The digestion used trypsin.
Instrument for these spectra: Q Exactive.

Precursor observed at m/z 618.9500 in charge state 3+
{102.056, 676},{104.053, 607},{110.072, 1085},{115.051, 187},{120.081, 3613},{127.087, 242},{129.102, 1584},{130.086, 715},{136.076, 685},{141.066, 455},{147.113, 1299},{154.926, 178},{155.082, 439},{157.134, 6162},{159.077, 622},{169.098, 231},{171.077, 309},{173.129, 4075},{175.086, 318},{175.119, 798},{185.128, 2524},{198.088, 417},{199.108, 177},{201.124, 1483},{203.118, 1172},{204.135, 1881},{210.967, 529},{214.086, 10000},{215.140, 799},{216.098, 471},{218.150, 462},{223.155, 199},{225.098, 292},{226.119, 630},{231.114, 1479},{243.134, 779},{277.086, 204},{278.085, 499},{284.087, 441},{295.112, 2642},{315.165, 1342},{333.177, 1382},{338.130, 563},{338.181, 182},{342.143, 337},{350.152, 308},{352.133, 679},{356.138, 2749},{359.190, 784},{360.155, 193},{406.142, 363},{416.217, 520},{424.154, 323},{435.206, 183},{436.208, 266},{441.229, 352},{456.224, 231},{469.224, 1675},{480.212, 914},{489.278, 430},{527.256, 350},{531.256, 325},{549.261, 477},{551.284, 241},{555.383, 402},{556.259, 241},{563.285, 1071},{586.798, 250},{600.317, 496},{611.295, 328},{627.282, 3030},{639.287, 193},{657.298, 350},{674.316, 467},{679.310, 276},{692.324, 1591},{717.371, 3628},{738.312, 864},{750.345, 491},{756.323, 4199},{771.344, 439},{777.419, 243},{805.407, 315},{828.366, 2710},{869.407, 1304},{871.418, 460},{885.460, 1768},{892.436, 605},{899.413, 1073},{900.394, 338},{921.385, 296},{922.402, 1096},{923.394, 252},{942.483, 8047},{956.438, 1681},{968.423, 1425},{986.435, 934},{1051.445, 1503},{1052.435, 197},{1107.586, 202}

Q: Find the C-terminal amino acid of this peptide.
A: It is lysine (K).

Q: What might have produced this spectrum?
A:
1) MSHISTGGGASLEFM(ox)EGK (0.99)

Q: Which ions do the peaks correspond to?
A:
mz,ion
102.056,Imm-E
104.053,Imm-M
110.072,Imm-H
120.081,Imm-F
129.102,y1-H2O
130.086,y1-NH3
147.113,y1
198.088,int(TGG-H2O)
204.135,y2
216.098,int(TGG)
315.165,y3-H2O
333.177,y3
338.130,b3-H2O
338.181,int(SHI)
356.138,b3
359.190,int(ISTG)
406.142,int(EFM(ox)-H2O)
416.217,y4-CH4SO
424.154,int(EFM(ox))
435.206,y7(2+)
441.229,a4
469.224,b4
480.212,y4
556.259,b5
563.285,y5-CH4SO
627.282,y5
639.287,b6-H2O
657.298,b6
679.310,b14-H2O(2+)
692.324,y6-CH4SO
738.312,y6-H2O
756.323,y6
771.344,b8
805.407,y7-CH4SO
828.366,b9
869.407,y7
892.436,y8-CH4SO
899.413,b10
956.438,y8
968.423,b11-H2O
986.435,b11

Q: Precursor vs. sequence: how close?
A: Computed m/z 618.9502, giving -0.3 ppm error.

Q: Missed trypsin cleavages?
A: Zero.

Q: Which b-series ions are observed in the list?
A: b3, b4, b5, b6, b8, b9, b10 and b11.

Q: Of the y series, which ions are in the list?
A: y1, y2, y3, y4, y5, y6, y7 and y8.